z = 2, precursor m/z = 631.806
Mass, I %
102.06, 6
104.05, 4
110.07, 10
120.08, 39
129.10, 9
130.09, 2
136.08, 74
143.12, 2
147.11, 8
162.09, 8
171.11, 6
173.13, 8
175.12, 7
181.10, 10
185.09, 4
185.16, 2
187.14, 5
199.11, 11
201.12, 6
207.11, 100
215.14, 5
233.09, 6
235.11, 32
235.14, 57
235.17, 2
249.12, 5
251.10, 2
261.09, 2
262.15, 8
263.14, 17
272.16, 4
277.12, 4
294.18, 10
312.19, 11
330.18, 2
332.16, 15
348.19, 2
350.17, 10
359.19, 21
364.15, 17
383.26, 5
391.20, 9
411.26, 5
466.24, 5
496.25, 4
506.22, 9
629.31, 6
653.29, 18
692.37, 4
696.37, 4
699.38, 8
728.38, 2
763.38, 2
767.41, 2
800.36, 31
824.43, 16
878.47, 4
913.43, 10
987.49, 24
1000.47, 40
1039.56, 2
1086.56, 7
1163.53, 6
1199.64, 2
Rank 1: VYSLFFDESR
How sure: 0.99
Modifications: none
Chemical formula: C59H83N13O18
Matched intensity: 48%
Bond coverage: 9 of 9
Order not fixed by the main ion series: none
Ion assignments:
136.08  Y immonium
235.14  a2
1000.47  y8
120.08  F immonium
800.36  y6
653.29  y5
263.14  b2
332.16  b3-H2O
350.17  b3
913.43  y7
506.22  y4
391.20  y3
262.15  y2
173.13  internal SL-CO
175.12  y1
201.12  internal SL
1163.53  y9
102.06  E immonium
330.18  internal SLF-H2O
348.19  internal SLF
251.10  internal YS

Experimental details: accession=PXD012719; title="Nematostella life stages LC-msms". Species of origin: Nematostella vectensis. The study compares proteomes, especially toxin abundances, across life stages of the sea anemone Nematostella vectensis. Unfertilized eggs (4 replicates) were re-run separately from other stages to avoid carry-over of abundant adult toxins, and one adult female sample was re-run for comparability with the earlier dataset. For digestion, trypsin was used. The instrument in this experiment was Q Exactive; ions were fragmented by HCD.